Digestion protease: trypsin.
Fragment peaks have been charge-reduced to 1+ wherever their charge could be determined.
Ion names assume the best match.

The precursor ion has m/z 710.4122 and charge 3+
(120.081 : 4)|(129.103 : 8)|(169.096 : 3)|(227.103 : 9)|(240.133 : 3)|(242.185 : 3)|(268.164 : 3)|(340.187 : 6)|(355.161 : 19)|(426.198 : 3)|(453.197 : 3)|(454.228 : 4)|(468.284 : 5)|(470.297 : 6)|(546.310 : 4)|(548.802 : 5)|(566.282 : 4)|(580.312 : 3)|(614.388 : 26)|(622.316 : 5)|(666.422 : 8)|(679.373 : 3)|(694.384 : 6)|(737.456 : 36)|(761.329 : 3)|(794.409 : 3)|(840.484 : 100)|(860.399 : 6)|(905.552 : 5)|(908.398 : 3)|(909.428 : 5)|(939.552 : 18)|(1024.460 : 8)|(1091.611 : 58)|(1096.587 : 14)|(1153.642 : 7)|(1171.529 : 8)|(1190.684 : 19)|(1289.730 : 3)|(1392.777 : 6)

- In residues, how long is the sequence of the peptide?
  Its length is 20 residues.

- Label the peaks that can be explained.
  840.484 (y7), 1091.611 (b11), 737.456 (b7), 614.388 (y5), 355.161 (int(PAAD)), 1190.684 (b12), 939.552 (y8), 227.103 (int(PE)), 666.422 (b6), 129.103 (y1-H2O), 1153.642 (y10), 340.187 (b3-NH3), 1392.777 (y13), 470.297 (b4), 905.552 (b9), 468.284 (int(PELK)), 546.310 (b11++), 566.282 (int(PEPEL)), 454.228 (int(PAADV)), 169.096 (int(AP)), 453.197 (int(PEPE)), 268.164 (int(PVA)), 240.133 (int(APA)), 242.185 (b2)

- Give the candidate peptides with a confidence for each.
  {"KIDLPVAPAADVVPEPELKK": 0.99}

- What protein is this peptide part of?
  Neurofilament heavy polypeptide-like (LOC113499990, A0A7E5W7G3, Trichoplusia ni), residues 182 to 201.

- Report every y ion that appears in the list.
  y5, y7, y8, y10 and y13.

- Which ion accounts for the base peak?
  Identity of m/z 840.484: y7 - the last 7 residues (PEPELKK), charge 1+.

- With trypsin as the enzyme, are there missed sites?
  Total missed: 2 (after K1 and K19).